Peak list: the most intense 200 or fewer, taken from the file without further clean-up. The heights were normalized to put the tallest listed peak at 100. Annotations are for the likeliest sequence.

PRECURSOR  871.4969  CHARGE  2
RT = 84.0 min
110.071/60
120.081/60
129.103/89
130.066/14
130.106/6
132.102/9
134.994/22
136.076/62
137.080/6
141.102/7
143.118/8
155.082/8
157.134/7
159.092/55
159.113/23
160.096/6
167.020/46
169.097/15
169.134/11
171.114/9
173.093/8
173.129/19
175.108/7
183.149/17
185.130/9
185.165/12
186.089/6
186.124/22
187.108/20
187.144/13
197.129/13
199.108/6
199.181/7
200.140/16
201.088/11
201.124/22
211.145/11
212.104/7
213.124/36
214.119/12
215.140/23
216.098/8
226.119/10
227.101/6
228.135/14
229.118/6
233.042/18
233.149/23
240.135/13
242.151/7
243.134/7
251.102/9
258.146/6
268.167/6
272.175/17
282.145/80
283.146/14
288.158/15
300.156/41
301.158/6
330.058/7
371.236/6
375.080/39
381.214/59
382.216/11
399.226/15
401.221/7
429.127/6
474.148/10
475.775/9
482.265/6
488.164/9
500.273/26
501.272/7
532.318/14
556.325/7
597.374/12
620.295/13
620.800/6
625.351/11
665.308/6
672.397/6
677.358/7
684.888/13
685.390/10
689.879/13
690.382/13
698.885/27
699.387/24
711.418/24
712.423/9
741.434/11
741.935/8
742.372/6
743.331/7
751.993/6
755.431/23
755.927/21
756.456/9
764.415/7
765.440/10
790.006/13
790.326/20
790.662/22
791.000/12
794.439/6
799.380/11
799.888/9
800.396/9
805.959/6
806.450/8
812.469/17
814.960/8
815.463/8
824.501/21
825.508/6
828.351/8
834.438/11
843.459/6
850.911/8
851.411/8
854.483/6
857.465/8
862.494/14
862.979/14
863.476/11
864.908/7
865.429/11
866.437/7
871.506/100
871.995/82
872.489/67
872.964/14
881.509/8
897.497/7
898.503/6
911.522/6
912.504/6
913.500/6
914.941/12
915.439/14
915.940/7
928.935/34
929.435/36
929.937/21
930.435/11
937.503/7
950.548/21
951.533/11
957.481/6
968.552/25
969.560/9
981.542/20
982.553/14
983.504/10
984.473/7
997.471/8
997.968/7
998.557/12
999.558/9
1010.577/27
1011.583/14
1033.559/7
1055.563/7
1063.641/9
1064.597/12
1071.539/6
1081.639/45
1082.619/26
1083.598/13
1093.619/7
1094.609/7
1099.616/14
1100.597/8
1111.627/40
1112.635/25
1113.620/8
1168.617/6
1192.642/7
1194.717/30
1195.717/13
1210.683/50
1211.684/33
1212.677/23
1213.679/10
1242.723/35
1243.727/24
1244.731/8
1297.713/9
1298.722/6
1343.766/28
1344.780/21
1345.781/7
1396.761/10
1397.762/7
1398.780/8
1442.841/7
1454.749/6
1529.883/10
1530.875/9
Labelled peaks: 132.102 y1, 233.149 y2, 532.318 y4, 1242.723 y10, 1343.766 y11, 672.397 y11^2, 1442.841 y12, 1529.883 y13, 765.440 y13^2, 213.124 b2, 300.156 b3, 399.226 b4, 500.273 b5, 981.542 b9, 1210.683 b11, 1396.761 b12, 698.885 b12^2, 755.431 b13^2, 805.959 b14^2, 215.140 y2-H2O, 282.145 b3-H2O, 381.214 b4-H2O, 482.265 b5-H2O, 689.879 b12-H2O^2, 185.130 a2, 862.494 precursor-H2O^2, 862.979 precursor-NH3^2, 288.158 int. SVT, 401.221 int. WLT, 711.418 int. PIRDTK, 159.092 immonium W, 160.096 immonium W 13C, 283.146 b3-H2O 13C, 301.158 b3 13C, 382.216 b4-H2O 13C, 501.272 b5 13C, 690.382 b12-H2O^2 13C, 699.387 b12^2 13C, 712.423 int. PIRDTK 13C, 755.927 b13^2 13C, 863.476 precursor-NH3^2 13C, 982.553 b9 13C, 1211.684 b11 13C, 1212.677 b11 13C2, 1213.679 b11 13C3, 1243.727 y10 13C, 1244.731 y10 13C2, 1344.780 y11 13C, 1345.781 y11 13C2, 1397.762 b12 13C, 1530.875 y13 13C
Proposed sequence: [Acetyl]-AVSVTPIRDTKWLTL
Assignment confidence: 0.99
PTMs: acetylation on the N-terminus | Precursor mass error: +1.0 ppm | Share of listed intensity explained: 31% | Backbone bonds with an ion: 9 of 14 | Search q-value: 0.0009 | Protein's organism: Homo sapiens | Measured neutral mass: 1740.979 Da | Order not fixed by the main ion series: A1-V2, P6-D9, T10-K11

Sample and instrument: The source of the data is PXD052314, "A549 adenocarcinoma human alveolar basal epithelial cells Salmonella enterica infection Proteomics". The study's record names Escherichia coli and Homo sapiens. A protease was not used on the sample before the peptides were measured. Tandem mass spectra were obtained on Orbitrap Exploris 480 by means of HCD fragmentation.